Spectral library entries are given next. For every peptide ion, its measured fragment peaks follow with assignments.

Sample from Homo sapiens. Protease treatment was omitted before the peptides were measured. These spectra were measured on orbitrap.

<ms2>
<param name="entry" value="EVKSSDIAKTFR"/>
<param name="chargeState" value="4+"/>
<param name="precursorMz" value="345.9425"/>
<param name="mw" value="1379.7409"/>
<mz_array>120.081 129.103 137.079 158.093 169.086 175.119 183.102 183.113 185.081 200.140 201.124 221.129 229.119 231.113 265.144 271.144 293.139 311.149 322.188 329.160 341.219 359.219 379.209 390.214 405.225 408.225 423.236 425.265 426.236 449.219 495.257 513.271 534.303 551.331 604.357 622.369 628.294 735.453 937.517 1380.884</mz_array>
<intensity_array>16.1 100.0 4.0 4.1 4.0 19.3 4.6 24.0 4.5 6.3 21.5 4.7 3.8 3.8 6.7 7.5 8.0 13.4 12.0 4.6 5.0 3.9 4.2 5.9 4.2 9.0 63.7 5.1 13.6 4.3 6.8 4.9 10.6 40.6 10.7 71.4 9.4 10.1 3.9 4.8</intensity_array>
<label>"immonium F" "" "" "y1-NH3+" "" "y1+" "" "" "" "int AK" "a2+" "" "b2+" "" "" "" "" "" "y2+" "" "" "" "" "" "y3-H2O+" "" "y3+" "" "b4-H2O+" "" "" "b5-H2O+" "y4-NH3+" "y4+" "y5-H2O+" "y5+" "b6-H2O+" "y6+" "y8+" ""</label>
</ms2>
Est. probability: 0.99

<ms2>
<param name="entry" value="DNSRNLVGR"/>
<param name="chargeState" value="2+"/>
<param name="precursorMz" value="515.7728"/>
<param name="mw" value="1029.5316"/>
<mz_array>129.103 136.076 155.118 165.055 169.134 175.119 182.082 200.140 215.115 226.156 232.141 257.198 259.166 315.178 331.210 354.251 498.254 507.265 529.311 558.338 587.254 616.325 672.346 700.340 704.395 713.378 771.413 784.445 799.409 828.437 832.493 856.429 874.441 898.488 915.514 917.445 968.518 985.527 1012.519 1030.541</mz_array>
<intensity_array>100.0 12.9 3.1 6.6 4.0 12.4 8.5 5.9 3.3 13.4 5.4 3.3 3.2 4.5 3.4 3.1 3.8 3.6 7.4 9.1 3.7 3.9 3.5 5.0 3.3 13.0 3.3 7.2 4.0 3.4 3.4 4.2 4.4 4.6 28.7 6.3 6.4 3.3 11.7 97.1</intensity_array>
<label>"" "" "" "" "" "y1+" "" "" "y2-NH3+" "" "y2+" "" "" "" "y3+" "" "" "p-NH3++" "" "y5+" "b5+" "" "a6+" "b6+" "" "" "a7+" "y7-NH3+" "b7+" "a8+" "" "b8+" "" "y8-NH3+" "y8+" "" "" "" "" "p+"</label>
</ms2>
Est. probability: 0.99

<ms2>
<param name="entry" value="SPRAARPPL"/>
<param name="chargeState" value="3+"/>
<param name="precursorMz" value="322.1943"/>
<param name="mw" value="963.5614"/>
<mz_array>120.081 123.081 129.103 132.102 148.097 169.086 185.118 203.128 209.165 229.155 231.125 237.135 241.108 254.162 259.118 304.117 304.155 304.192 326.208 393.250 535.311 552.338 621.362 623.376 624.381 632.366 639.371 649.390 699.431 718.409 718.450 736.422 763.459 764.454 768.424 780.488 796.418 806.477 860.514 877.538</mz_array>
<intensity_array>6.5 9.2 25.7 6.3 10.6 7.5 11.5 22.7 8.6 9.2 6.3 6.6 5.9 9.6 7.2 8.5 11.7 5.9 10.1 6.9 21.3 11.3 6.5 5.6 12.6 11.3 29.2 24.1 12.0 5.2 18.2 48.9 6.5 25.5 6.1 9.8 12.4 6.6 7.7 100.0</intensity_array>
<label>"" "" "" "y1+" "" "" "" "" "" "y2+" "" "" "" "int PR" "" "" "" "" "y3+" "" "" "int PRAAR" "b6-H2O+" "" "y6+" "" "b6+" "int PRAARP" "" "b7-H2O+" "" "b7+" "y7-NH3+" "" "" "y7+" "" "" "y8-NH3+" "y8+"</label>
</ms2>
Est. probability: 0.99

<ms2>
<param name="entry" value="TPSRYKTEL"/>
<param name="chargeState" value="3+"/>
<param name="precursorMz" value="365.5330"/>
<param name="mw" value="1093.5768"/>
<mz_array>120.081 129.102 132.102 136.076 171.113 195.113 197.129 203.103 231.098 242.672 243.135 268.497 319.113 329.200 341.195 347.112 402.242 521.284 535.299 574.314 632.352 671.365 689.378 697.380 705.405 715.391 733.398 765.390 783.402 816.437 831.471 834.451 844.437 850.479 862.443 880.453 896.487 947.535 975.526 993.537</mz_array>
<intensity_array>10.8 29.5 41.9 13.9 10.3 14.1 18.9 16.6 24.8 10.8 37.6 13.5 19.7 14.0 15.2 10.7 43.1 22.8 20.2 12.3 86.9 39.9 9.6 64.9 10.2 59.0 47.2 26.4 25.8 27.2 23.6 35.0 13.6 18.5 79.7 87.9 73.5 50.9 18.4 100.0</intensity_array>
<label>"" "" "y1+" "immonium Y" "a2+" "" "" "" "" "" "y2-H2O+" "" "" "" "int PSR" "" "" "" "int SRYK" "" "int PSRYK" "" "" "" "a6+" "b6-H2O+" "b6+" "" "" "b7-H2O+" "" "b7+" "" "" "" "" "y7+" "" "y8-H2O+" "y8+"</label>
</ms2>
Est. probability: 0.99